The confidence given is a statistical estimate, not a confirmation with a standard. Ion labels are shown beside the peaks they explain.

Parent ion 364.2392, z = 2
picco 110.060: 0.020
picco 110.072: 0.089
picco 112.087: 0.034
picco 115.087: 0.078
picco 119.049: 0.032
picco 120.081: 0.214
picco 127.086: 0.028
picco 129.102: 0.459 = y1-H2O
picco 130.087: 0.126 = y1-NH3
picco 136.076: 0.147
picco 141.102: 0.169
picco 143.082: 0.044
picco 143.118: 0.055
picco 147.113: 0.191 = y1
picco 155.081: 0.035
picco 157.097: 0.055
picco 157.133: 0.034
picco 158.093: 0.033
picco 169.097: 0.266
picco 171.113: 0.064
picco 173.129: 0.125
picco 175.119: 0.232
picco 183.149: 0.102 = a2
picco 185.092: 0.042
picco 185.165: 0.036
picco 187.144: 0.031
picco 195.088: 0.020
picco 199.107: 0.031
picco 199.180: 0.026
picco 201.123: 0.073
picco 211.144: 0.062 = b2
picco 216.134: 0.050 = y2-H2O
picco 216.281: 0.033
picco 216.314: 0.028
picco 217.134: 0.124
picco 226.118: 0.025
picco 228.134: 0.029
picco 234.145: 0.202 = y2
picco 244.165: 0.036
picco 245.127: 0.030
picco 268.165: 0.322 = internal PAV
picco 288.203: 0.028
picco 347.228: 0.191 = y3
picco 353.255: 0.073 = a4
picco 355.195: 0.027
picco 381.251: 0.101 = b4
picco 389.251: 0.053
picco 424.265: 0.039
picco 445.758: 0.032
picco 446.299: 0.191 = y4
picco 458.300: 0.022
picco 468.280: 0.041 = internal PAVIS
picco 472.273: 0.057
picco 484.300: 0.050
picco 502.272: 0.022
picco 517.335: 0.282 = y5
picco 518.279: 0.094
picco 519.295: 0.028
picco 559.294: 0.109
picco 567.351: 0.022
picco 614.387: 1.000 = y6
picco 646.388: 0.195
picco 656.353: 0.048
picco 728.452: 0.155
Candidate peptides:
1) LPAVISK | 50%
2) IPAVLSK | 50%
I/L variants: identical fragment masses.
Precursor neutral mass: 726.464 Da

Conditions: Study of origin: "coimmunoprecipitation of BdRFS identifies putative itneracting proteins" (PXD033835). Biological source: Brachypodium distachyon. Sample details: material: leaf; health: healthy; extract: co-immunoprecipitation eluate, in-gel trypsin digest. Peptides were generated by digestion with trypsin. Tandem mass spectra were obtained on Q Exactive HF. These are deconvoluted peaks, so an ion of higher charge, the precursor included, can appear at its 1+ m/z.